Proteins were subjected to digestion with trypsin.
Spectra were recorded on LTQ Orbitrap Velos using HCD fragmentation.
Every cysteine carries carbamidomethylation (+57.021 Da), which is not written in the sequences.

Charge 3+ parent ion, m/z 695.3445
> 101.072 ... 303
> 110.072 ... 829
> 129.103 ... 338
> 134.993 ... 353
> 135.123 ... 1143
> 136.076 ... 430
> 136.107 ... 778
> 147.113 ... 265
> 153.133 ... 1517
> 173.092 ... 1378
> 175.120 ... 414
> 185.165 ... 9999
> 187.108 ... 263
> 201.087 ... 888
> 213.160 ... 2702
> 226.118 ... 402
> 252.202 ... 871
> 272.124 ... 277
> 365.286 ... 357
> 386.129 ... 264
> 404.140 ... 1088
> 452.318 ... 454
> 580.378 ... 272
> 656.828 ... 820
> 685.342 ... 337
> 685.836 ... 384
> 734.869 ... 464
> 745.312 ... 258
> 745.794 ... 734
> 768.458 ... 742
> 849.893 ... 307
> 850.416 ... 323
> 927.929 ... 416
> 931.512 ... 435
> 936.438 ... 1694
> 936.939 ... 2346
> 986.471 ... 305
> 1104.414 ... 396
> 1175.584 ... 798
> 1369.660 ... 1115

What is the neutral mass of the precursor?
The value is 2083.012 Da, the product of (m/z − 1.00728) and 3.

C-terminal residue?
Lysine, i.e. K.

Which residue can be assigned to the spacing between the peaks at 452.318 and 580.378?
The distance between the peaks is 128.060, which fits the residue mass of glutamine (Q), 128.059.

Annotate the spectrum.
{"y1": 153.133, "y2": 252.202, "y3": 365.286, "y4": 452.318, "y5": 580.378, "y7": 768.458, "y8": 931.512, "y10": 1175.584, "y11(2+)": 656.828, "y12": 1369.660, "y12(2+)": 685.342, "y13(2+)": 734.869, "y17(2+)": 936.438, "b2": 213.160, "y1-H2O": 135.123, "y1-NH3": 136.107, "y17-NH3(2+)": 927.929, "a2": 185.165, "int VS": 187.108, "int DVG": 272.124, "int SSND": 404.140, "immonium Q": 101.072, "immonium H": 110.072, "immonium Y": 136.076, "y17(2+) isotope": 936.939}

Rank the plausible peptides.
IVSSNDVGHDEYSTQSLVK(+6.02)
Confidence: 99%

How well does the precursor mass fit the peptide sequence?
The error is -2.3 ppm, given a calculated m/z of 695.3461.